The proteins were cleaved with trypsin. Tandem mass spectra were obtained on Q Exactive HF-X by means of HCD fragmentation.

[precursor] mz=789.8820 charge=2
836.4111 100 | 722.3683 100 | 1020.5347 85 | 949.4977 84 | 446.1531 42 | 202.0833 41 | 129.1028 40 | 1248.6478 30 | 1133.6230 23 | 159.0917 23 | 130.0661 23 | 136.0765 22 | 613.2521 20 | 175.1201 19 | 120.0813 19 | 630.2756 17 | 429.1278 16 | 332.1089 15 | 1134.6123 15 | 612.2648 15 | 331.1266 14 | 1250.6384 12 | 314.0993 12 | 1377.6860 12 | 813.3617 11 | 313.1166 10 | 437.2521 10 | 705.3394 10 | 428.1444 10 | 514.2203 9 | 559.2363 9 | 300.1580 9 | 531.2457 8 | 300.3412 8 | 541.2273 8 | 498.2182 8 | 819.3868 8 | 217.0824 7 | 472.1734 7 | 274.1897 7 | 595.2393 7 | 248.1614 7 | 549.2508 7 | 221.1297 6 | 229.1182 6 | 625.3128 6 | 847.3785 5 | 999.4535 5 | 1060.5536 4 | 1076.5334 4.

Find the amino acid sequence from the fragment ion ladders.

Since the precursor at m/z 789.8820 has charge 2+, its neutral mass is 1577.749 Da.

From the C-terminus, the y series, with water plus one proton (19.018) as its origin:
y1 175.1201: +156.1023 = R
y2 274.1897: +99.0696 = V
y3 437.2521: +163.0624 = Y
y5 625.3128: +188.0607 = a gap, perhaps G + M, or S + T
y6 722.3683: +97.0555 = P
y7 836.4111: +114.0428 = N
y8 949.4977: +113.0866 = L/I
y9 1020.5347: +71.0370 = A
y10 1133.6230: +113.0883 = L/I
y11 1248.6478: +115.0248 = D
y12 1377.6860: +129.0382 = E
End of the y ladder to MH+: 201.07 = a gap, perhaps N + S

b ions, from the N-terminus, starting at a proton (1.007):
b2 202.0833: +201.0760 = a gap, perhaps N + S
b3 331.1266: +129.0433 = E
b4 446.1531: +115.0265 = D
b5 559.2363: +113.0832 = L/I
b6 630.2756: +71.0393 = A

Result: {201.0760}EDLALNP{188.0607}YVR, incomplete where a mass is shown. Leu and Ile weigh the same, so both are written L.

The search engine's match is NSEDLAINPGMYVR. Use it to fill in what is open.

The gap of 201.0760 is NS, calculated 201.075.
The gap of 188.0607 is GM, calculated 188.062.
Peptide mass: 1577.751 Da (calculated).

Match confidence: firm, 99%
Matched peaks:
136.0765  Imm-Y
175.1201  y1
202.0833  b2
217.0824  internal-SE
229.1182  internal-DL
274.1897  y2
300.1580  internal-DLA
313.1166  b3-H2O
314.0993  b3-NH3
331.1266  b3
332.1089  internal-SED
428.1444  b4-H2O
429.1278  b4-NH3
437.2521  y3
446.1531  b4
531.2457  a5
541.2273  b5-H2O
559.2363  b5
612.2648  b6-H2O
613.2521  b6-NH3
625.3128  y5
630.2756  b6
705.3394  y6-NH3
722.3683  y6
819.3868  y7-NH3
836.4111  y7
949.4977  y8
1020.5347  y9
1133.6230  y10
1248.6478  y11
1377.6860  y12